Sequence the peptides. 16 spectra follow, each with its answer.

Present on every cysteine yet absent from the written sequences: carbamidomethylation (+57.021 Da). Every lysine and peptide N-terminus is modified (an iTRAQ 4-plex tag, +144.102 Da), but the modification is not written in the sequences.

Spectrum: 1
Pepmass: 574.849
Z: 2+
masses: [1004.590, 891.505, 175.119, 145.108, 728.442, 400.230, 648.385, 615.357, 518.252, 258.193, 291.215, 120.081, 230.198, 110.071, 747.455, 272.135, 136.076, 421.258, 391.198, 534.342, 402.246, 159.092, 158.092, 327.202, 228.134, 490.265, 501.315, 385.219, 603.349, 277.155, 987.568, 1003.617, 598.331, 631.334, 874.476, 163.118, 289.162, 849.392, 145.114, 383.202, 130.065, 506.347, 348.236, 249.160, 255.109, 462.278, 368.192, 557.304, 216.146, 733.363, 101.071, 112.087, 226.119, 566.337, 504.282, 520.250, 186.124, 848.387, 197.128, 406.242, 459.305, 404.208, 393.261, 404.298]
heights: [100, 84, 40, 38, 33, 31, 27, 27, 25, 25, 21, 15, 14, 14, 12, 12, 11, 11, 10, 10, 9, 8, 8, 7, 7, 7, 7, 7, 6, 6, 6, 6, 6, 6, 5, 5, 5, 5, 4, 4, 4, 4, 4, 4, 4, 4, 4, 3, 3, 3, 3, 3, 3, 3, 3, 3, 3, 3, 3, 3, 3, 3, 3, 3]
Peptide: LYLNVLNR (prob. 0.99)
Bonds covered: 7 of 7
Protein's organism: Mus musculus
Peak identities:
y1: 175.119
y2: 289.162
y3: 402.246
y4: 501.315
y5: 615.357
y6: 728.442
y7: 891.505
b1: 258.193
b2: 421.258
b3: 534.342
b4: 648.385
b5: 747.455
y1-17: 158.092
y2-17: 272.135
y3-17: 385.219
y5-17: 598.331
y7-17: 874.476
a1: 230.198
a2: 393.261
a3: 506.347
precursor-17(2+): 566.337
internal LN: 228.134
internal YL-28: 249.160
internal YL: 277.155
internal LNV: 327.202
internal YLN: 391.198
internal YLNV: 490.265
imm. R-17: 112.087
imm. Y: 136.076
tag ion: 145.108

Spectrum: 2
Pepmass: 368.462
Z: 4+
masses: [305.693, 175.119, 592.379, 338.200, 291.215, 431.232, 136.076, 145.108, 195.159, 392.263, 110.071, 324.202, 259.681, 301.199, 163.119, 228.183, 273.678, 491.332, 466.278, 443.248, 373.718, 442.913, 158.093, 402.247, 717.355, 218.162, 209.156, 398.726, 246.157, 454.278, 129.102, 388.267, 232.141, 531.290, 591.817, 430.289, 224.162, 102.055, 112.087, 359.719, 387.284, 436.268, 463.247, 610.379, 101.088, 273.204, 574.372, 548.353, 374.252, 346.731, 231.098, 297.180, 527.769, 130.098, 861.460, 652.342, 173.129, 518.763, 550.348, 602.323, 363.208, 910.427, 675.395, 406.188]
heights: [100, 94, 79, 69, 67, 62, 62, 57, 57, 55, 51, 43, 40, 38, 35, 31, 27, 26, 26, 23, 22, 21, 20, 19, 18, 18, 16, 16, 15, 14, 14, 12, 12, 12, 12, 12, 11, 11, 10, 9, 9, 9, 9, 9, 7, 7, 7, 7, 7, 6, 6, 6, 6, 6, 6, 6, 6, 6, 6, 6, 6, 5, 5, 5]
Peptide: KEEADYKR (prob. 0.99)
Bonds covered: 7 of 7
Protein's organism: Mus musculus
Peak identities:
y1: 175.119
y2(2+): 224.162
y3: 610.379
y3(2+): 305.693
y4(2+): 363.208
y5(2+): 398.726
y6(2+): 463.247
y7(2+): 527.769
b1(2+): 209.156
b2(2+): 273.678
b3: 675.395
b3(2+): 338.200
b4(2+): 373.718
b5: 861.460
b5(2+): 431.232
y1-17: 158.093
y2-17: 430.289
y3-17(2+): 297.180
y7-18(2+): 518.763
imm. E: 102.055
imm. R-17: 112.087
imm. Y: 136.076
tag ion: 145.108

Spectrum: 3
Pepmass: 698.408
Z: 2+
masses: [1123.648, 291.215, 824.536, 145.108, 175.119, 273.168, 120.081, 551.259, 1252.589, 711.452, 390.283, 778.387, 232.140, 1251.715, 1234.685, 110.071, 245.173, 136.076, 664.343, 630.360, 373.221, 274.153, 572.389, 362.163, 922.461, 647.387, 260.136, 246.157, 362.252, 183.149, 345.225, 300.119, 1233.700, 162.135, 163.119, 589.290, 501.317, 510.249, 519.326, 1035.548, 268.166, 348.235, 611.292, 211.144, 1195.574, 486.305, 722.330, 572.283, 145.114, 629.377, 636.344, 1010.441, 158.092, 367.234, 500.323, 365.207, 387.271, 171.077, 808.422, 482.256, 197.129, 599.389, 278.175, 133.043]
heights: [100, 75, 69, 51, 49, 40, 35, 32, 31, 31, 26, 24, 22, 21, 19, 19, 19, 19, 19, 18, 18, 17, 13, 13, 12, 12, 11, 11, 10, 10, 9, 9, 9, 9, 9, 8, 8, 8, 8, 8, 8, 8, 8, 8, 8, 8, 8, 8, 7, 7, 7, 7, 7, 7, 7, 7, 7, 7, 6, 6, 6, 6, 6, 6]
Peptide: QPSDLPGIVAVR (prob. 0.90)
Bonds covered: 5 of 11
Protein's organism: Mus musculus
Peak identities:
y1: 175.119
y3: 345.225
y7: 711.452
y8: 824.536
y11: 1123.648
b1: 273.168
b4: 572.283
y1-17: 158.092
a1: 245.173
internal LPG: 268.166
internal PSD: 300.119
internal PGIV: 367.234
tag ion: 145.108

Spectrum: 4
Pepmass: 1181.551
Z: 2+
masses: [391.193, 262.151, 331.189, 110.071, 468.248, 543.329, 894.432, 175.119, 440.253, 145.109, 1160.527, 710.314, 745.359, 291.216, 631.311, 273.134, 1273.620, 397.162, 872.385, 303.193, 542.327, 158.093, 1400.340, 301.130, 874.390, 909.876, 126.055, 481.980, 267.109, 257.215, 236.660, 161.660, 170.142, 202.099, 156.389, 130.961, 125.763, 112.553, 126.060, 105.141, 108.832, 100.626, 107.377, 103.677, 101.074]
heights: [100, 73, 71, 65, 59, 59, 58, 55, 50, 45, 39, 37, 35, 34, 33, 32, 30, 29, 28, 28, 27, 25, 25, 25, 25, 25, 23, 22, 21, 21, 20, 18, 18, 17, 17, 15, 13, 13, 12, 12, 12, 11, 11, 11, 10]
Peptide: WHYNEQSLHEALFGDESR (prob. 0.99)
Bonds covered: 12 of 17
Protein's organism: Mus musculus
Peak identities:
y1: 175.119
y2: 262.151
y3: 391.193
y6: 710.314
y8: 894.432
y10: 1160.527
y11: 1273.620
b1: 331.189
b2: 468.248
b3: 631.311
b4: 745.359
b5: 874.390
y1-17: 158.093
a1: 303.193
a2: 440.253
internal HE: 267.109
internal HY-28: 273.134
internal HY: 301.130
imm. H: 110.071
tag ion: 145.109

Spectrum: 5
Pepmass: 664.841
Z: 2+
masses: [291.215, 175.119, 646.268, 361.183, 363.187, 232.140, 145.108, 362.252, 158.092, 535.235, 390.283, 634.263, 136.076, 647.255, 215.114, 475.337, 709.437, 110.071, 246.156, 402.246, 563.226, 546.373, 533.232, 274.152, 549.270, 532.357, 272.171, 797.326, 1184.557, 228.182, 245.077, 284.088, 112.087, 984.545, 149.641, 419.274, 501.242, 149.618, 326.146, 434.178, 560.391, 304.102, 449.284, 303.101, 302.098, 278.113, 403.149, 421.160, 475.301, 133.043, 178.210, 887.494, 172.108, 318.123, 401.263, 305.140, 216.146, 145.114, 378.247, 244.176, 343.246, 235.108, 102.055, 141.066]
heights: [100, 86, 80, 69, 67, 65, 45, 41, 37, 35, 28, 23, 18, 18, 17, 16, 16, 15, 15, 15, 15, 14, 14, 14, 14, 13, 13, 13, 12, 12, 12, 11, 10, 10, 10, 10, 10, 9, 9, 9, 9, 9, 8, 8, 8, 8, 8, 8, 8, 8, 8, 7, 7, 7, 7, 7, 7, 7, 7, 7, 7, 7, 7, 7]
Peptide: ECEAYLQK (prob. 0.99)
Bonds covered: 7 of 7
Protein's organism: Mus musculus
Peak identities:
y1: 291.215
y2: 419.274
y3: 532.357
b1: 274.152
b2: 434.178
b3: 563.226
b4: 634.263
b5: 797.326
y2-18: 401.263
y2-17: 402.246
a1: 246.156
a3: 535.235
imm. E: 102.055
imm. C(cam): 133.043
imm. Y: 136.076
tag ion: 145.108

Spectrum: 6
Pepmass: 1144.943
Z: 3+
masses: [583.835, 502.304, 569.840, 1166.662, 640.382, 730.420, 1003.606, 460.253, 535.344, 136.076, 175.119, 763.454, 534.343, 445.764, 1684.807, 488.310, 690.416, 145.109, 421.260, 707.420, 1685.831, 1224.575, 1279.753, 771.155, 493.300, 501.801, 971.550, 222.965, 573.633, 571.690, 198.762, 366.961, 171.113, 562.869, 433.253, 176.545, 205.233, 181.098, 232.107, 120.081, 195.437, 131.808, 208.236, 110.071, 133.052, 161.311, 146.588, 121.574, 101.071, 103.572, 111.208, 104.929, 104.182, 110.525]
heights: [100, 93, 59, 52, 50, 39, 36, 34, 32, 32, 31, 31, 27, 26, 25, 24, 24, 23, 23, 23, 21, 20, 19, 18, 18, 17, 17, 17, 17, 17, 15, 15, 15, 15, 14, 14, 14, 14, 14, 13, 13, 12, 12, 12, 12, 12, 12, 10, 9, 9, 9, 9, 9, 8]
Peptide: SLDKGTLYIVEQIPTYVEYSDQTNVLR (prob. 0.90)
Bonds covered: 9 of 26
Protein's organism: Mus musculus
Peak identities:
y1: 175.119
y6: 730.420
y10: 1224.575
y14: 1684.807
b3: 460.253
b6(2+): 445.764
b7: 1003.606
b7(2+): 502.304
b8: 1166.662
b8(2+): 583.835
b9: 1279.753
b9(2+): 640.382
b7-18(2+): 493.300
imm. Q: 101.071
imm. Y: 136.076
tag ion: 145.109

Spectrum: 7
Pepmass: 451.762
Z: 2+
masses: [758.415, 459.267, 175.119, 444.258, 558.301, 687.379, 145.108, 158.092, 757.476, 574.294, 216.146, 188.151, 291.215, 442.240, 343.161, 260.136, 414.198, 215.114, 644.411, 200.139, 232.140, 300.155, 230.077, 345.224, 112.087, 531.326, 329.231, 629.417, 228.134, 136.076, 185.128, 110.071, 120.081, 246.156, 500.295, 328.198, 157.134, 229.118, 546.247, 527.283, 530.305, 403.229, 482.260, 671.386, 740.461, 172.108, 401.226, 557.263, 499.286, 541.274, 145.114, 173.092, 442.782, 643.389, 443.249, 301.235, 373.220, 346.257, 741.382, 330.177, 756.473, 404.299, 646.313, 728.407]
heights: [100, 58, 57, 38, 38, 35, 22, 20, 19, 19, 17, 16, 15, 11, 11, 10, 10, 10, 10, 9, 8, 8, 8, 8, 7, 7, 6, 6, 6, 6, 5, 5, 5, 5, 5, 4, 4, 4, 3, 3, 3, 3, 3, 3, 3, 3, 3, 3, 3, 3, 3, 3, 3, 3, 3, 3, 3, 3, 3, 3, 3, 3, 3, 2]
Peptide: ALDNIGR (prob. 0.99)
Bonds covered: 6 of 6
Protein's organism: Mus musculus
Peak identities:
y1: 175.119
y2: 232.140
y3: 345.224
y4: 459.267
y5: 574.294
y6: 687.379
b1: 216.146
b2: 329.231
b3: 444.258
b4: 558.301
b5: 671.386
b6: 728.407
y1-17: 158.092
y2-17: 215.114
y3-17: 328.198
y4-17: 442.240
y5-17: 557.263
b4-17: 541.274
a1: 188.151
a2: 301.235
a4: 530.305
a5: 643.389
precursor-17(2+): 443.249
internal NI-28: 200.139
internal NI: 228.134
internal LD: 229.118
internal DN: 230.077
internal LDN: 343.161
imm. R-17: 112.087
tag ion: 145.108

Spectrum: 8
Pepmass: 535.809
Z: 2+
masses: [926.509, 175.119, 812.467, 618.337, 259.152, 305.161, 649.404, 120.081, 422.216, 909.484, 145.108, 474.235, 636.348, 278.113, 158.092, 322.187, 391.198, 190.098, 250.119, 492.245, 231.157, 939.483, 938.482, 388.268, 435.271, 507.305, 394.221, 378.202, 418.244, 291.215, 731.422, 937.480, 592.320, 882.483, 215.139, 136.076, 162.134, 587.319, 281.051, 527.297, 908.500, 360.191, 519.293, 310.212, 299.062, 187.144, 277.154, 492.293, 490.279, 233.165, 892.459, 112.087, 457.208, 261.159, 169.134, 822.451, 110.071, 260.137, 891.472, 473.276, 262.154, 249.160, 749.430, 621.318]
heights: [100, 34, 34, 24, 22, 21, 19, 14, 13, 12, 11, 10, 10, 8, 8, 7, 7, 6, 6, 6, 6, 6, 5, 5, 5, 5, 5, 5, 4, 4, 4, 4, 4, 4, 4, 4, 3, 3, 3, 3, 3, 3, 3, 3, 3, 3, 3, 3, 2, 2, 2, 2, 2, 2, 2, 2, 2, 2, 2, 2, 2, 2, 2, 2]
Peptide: NYLTIFR (prob. 0.99)
Bonds covered: 5 of 6
Protein's organism: Mus musculus
Peak identities:
y1: 175.119
y2: 322.187
y3: 435.271
y5: 649.404
y6: 812.467
b1: 259.152
b2: 422.216
b4: 636.348
b5: 749.430
y1-17: 158.092
y2-17: 305.161
y3-17: 418.244
y4-17: 519.293
b4-18: 618.337
b5-18: 731.422
a1: 231.157
a2: 394.221
a3: 507.305
precursor-17(2+): 527.297
internal LT-28: 187.144
internal LT: 215.139
internal IF-28: 233.165
internal YL-28: 249.160
internal IF: 261.159
internal YL: 277.154
internal YLT-18: 360.191
internal YLT: 378.202
imm. R-17: 112.087
imm. F: 120.081
imm. Y: 136.076
tag ion: 145.108

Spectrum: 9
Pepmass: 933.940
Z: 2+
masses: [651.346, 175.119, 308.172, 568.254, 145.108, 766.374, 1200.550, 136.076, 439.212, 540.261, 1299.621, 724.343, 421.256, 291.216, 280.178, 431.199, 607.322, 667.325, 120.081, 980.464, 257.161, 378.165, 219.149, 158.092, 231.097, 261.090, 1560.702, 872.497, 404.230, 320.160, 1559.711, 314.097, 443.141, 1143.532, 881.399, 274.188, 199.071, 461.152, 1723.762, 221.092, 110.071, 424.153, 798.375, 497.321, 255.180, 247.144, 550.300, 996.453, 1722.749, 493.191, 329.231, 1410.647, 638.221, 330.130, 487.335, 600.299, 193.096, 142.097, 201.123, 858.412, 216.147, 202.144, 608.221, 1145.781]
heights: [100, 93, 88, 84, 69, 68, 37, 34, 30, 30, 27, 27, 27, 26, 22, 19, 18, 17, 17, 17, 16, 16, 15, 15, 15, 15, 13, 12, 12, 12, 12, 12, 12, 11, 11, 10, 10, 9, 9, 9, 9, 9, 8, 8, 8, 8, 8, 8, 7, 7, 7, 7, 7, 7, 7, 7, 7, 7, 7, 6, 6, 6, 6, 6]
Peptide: YMEVGYVDDTEFVR (prob. 0.99)
Bonds covered: 13 of 13
Peak identities:
y1: 175.119
y2: 274.188
y3: 421.256
y4: 550.300
y5: 651.346
y6: 766.374
y7: 881.399
y8: 980.464
y9: 1143.532
y10: 1200.550
y11: 1299.621
y13: 1559.711
b1: 308.172
b2: 439.212
b3: 568.254
b4: 667.325
b5: 724.343
y1-17: 158.092
y2-17: 257.161
y3-17: 404.230
y12-18: 1410.647
a1: 280.178
a3: 540.261
internal GY-28: 193.096
internal FV-28: 219.149
internal GY: 221.092
internal TE: 231.097
internal FV: 247.144
internal ME: 261.090
internal VGY: 320.160
internal VDD: 330.130
internal YVD: 378.165
internal DDTE: 461.152
internal YVDD: 493.191
imm. F: 120.081
imm. Y: 136.076
tag ion: 145.108
y13 M+1: 1560.702

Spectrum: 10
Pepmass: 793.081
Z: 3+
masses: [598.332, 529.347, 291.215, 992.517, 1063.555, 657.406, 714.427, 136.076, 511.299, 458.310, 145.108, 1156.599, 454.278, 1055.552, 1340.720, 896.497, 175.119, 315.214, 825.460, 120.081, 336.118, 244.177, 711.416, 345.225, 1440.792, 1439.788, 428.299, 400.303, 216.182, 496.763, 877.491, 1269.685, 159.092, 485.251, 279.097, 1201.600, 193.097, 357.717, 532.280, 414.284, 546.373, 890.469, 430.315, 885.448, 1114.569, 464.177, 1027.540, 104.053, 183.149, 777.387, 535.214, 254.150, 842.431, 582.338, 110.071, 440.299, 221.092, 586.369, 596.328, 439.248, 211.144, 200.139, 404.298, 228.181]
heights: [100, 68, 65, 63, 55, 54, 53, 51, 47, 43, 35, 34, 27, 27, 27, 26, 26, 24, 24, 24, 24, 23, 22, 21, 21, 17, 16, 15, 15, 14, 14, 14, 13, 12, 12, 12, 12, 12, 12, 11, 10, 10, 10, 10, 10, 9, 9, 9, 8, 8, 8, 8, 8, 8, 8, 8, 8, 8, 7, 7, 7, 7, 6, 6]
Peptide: VTIAQGYDALSSMANISGYK (prob. 0.99)
Bonds covered: 19 of 19
Protein's organism: Mus musculus
Peak identities:
y1: 291.215
y2: 454.278
y3: 511.299
y4: 598.332
y5: 711.416
y6: 825.460
y7: 896.497
y8: 1027.540
y9: 1114.569
y10: 1201.600
b1: 244.177
b2: 345.225
b3: 458.310
b4: 529.347
b5: 657.406
b6: 714.427
b7: 877.491
b8: 992.517
b9: 1063.555
b3-18: 440.299
a1: 216.182
a3: 430.315
internal GY-28: 193.097
internal GY: 221.092
internal YD: 279.097
internal GYD: 336.118
internal QGYD: 464.177
imm. M: 104.053
imm. Y: 136.076
tag ion: 145.108

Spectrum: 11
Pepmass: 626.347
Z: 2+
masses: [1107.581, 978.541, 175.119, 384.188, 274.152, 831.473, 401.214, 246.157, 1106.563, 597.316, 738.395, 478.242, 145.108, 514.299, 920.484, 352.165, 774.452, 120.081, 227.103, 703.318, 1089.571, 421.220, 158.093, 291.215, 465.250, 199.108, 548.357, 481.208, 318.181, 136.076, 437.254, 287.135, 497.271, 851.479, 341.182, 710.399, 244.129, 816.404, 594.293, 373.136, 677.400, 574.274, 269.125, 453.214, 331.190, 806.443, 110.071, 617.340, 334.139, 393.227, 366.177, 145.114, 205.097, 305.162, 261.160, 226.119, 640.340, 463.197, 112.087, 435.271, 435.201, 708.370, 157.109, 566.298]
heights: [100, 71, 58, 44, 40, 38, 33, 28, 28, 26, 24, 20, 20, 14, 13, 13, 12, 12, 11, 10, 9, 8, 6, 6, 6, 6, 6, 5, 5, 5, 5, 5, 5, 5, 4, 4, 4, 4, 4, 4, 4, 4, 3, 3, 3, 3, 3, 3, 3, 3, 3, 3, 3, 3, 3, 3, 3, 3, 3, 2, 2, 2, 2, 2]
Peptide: EFGFIIPER (prob. 0.99)
Bonds covered: 6 of 8
Protein's organism: Mus musculus
Peak identities:
y1: 175.119
y3: 401.214
y4: 514.299
y6: 774.452
y7: 831.473
y8: 978.541
b1: 274.152
b2: 421.220
b3: 478.242
b5: 738.395
b6: 851.479
y1-18: 157.109
y1-17: 158.093
y2-17: 287.135
y3-17: 384.188
y4-17: 497.271
a1: 246.157
a2: 393.227
a5: 710.399
precursor-18(2+): 617.340
internal PE-28: 199.108
internal FG: 205.097
internal PE: 227.103
internal FI: 261.160
internal GFI: 318.181
internal FGF: 352.165
internal FGFI: 465.250
imm. R-17: 112.087
imm. F: 120.081
tag ion: 145.108

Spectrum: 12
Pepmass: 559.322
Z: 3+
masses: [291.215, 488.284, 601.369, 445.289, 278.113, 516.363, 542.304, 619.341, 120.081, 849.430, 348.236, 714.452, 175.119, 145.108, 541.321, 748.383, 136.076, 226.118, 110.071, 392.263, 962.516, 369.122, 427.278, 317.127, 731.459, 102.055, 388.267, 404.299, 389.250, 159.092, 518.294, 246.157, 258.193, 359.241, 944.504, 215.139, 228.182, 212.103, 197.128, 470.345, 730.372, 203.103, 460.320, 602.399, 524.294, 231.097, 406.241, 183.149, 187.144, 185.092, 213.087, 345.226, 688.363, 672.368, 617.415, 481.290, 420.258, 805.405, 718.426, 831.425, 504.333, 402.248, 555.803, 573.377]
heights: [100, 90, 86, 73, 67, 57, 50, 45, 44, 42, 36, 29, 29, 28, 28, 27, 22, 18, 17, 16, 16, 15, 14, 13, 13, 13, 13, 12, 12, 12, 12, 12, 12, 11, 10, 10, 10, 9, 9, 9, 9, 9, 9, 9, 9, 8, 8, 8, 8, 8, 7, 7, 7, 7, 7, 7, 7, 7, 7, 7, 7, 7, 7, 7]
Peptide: TIEIILTETETLR (prob. 0.99)
Bonds covered: 11 of 12
Protein's organism: Mus musculus
Peak identities:
y1: 175.119
y3: 389.250
y4: 518.294
y5: 619.341
y6: 748.383
y7: 849.430
y8: 962.516
b1: 246.157
b2: 359.241
b3: 488.284
b4: 601.369
b5: 714.452
y6-18: 730.372
y7-18: 831.425
y8-18: 944.504
a4: 573.377
imm. E: 102.055
tag ion: 145.108

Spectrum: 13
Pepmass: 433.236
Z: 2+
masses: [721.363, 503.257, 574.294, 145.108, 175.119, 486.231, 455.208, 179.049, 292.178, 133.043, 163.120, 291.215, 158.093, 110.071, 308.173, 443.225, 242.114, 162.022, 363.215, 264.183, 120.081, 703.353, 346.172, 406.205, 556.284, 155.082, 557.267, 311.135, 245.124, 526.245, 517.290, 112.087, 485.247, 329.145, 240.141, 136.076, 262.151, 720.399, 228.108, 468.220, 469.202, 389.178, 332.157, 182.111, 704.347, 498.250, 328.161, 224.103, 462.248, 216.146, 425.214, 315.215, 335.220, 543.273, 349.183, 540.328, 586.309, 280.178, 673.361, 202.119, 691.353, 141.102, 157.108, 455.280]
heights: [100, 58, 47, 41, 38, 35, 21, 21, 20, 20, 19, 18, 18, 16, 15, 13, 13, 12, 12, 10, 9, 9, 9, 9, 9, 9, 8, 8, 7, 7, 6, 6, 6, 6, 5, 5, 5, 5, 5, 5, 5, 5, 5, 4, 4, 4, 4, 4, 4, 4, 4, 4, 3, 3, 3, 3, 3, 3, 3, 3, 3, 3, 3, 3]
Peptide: FAPGSSR (prob. 0.99)
Bonds covered: 6 of 6
Peak identities:
y1: 175.119
y2: 262.151
y3: 349.183
y4: 406.205
y5: 503.257
y6: 574.294
b1: 292.178
b2: 363.215
b4: 517.290
b6: 691.353
y1-18: 157.108
y1-17: 158.093
y2-17: 245.124
y3-17: 332.157
y4-17: 389.178
y5-18: 485.247
y5-17: 486.231
y6-18: 556.284
y6-17: 557.267
b5-18: 586.309
a1: 264.183
a2: 335.220
internal PG: 155.082
internal PGS-18: 224.103
internal PGS: 242.114
internal PGSS: 329.145
imm. R-17: 112.087
imm. F: 120.081
tag ion: 145.108

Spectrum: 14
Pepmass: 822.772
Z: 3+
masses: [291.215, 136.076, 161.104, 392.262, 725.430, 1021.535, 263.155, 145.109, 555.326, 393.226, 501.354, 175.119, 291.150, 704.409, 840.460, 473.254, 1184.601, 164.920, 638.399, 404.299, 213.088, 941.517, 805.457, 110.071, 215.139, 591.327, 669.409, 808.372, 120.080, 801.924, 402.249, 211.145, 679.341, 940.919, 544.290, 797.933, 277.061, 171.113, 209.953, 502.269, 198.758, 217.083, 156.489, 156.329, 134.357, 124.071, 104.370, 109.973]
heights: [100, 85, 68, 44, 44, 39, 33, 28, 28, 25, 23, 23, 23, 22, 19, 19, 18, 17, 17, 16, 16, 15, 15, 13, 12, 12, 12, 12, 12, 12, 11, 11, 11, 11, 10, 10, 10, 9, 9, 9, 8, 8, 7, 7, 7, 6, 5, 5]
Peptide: FTPTLTSEYVELTDGLYTK (prob. 0.99)
Bonds covered: 12 of 18
Protein's organism: Mus musculus
Peak identities:
y1: 291.215
y2: 392.262
y3: 555.326
y5: 725.430
y6: 840.460
y7: 941.517
b2: 393.226
b4: 591.327
b5: 704.409
b6: 805.457
b8: 1021.535
b9: 1184.601
internal GL: 171.113
internal TL: 215.139
internal SE: 217.083
imm. F: 120.080
imm. Y: 136.076
tag ion: 145.109

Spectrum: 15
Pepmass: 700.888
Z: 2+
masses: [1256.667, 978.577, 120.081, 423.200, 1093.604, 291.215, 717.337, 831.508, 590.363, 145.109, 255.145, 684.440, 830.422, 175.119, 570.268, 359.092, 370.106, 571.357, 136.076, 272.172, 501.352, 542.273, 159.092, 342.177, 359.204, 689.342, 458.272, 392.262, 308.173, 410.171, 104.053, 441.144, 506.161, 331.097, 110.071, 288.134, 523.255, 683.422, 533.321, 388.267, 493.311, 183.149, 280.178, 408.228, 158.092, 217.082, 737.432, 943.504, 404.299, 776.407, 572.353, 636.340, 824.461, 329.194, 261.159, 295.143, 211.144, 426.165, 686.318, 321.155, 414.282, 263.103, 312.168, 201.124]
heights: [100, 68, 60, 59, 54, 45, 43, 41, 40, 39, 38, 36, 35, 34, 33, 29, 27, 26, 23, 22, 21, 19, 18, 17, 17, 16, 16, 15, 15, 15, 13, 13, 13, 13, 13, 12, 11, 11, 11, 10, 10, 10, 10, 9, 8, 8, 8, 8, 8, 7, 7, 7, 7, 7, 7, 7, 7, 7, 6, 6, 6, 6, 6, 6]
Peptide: YDFFLLVSPR (prob. 0.99)
Bonds covered: 9 of 9
Protein's organism: Mus musculus
Peak identities:
y1: 175.119
y2: 272.172
y3: 359.204
y4: 458.272
y5: 571.357
y6: 684.440
y7: 831.508
y8: 978.577
y9: 1093.604
b1: 308.173
b2: 423.200
b3: 570.268
b4: 717.337
b5: 830.422
b6: 943.504
y1-17: 158.092
y2-17: 255.145
y3-17: 342.177
a1: 280.178
a3: 542.273
a4: 689.342
internal FL: 261.159
internal DF: 263.103
internal FF: 295.143
internal FFL: 408.228
internal DFF: 410.171
internal DFFL: 523.255
imm. F: 120.081
imm. Y: 136.076
tag ion: 145.109

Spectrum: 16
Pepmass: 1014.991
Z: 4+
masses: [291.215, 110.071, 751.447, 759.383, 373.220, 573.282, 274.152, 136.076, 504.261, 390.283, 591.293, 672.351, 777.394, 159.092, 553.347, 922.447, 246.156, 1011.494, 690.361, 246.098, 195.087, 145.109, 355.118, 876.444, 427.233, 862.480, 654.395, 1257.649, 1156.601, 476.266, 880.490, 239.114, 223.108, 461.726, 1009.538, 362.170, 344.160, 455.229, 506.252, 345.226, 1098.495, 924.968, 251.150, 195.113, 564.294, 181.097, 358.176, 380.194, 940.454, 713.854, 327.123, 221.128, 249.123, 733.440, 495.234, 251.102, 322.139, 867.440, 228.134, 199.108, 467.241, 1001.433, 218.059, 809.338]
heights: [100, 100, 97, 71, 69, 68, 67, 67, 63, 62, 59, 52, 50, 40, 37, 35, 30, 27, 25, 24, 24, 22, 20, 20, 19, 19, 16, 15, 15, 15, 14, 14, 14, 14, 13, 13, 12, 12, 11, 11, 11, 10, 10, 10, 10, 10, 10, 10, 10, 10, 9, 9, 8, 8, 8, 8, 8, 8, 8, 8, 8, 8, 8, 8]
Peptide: EVMSVSYASTNLEWLHGCPPPYHTFEEPTYVK (prob. 0.99)
Bonds covered: 19 of 31
Peak identities:
y1: 291.215
y2: 390.283
y3: 553.347
y4: 654.395
y5: 751.447
y6: 880.490
y7: 1009.538
y8: 1156.601
y9: 1257.649
y13(2+): 876.444
y14(2+): 924.968
b1: 274.152
b2: 373.220
b3: 504.261
b4: 591.293
b5: 690.361
b6: 777.394
b7: 940.454
b8: 1011.494
y5-18: 733.440
y6-18: 862.480
y13-18(2+): 867.440
b4-18: 573.282
b5-18: 672.351
b6-18: 759.383
b7-18: 922.447
a1: 246.156
a2: 345.226
a3: 476.266
internal PT-18: 181.097
internal HG: 195.087
internal PP: 195.113
internal PT: 199.108
internal GC: 218.059
internal TF-28: 221.128
internal SY-28: 223.108
internal NL: 228.134
internal HT: 239.114
internal TF: 249.123
internal SY: 251.102
internal LH: 251.150
internal SYA: 322.139
internal PTY-18: 344.160
internal HGC: 355.118
internal PPY: 358.176
internal PTY: 362.170
internal PPPY: 455.229
internal PPYH: 495.234
imm. H: 110.071
imm. Y: 136.076
imm. W: 159.092
tag ion: 145.109

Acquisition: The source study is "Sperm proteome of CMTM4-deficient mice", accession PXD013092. The specimen is from Mus musculus. Sample details: material: sperm; itraq mix: Cmtm4 knockout and wild type. Enzyme used for proteolysis: trypsin. Source instrument: Q Exactive.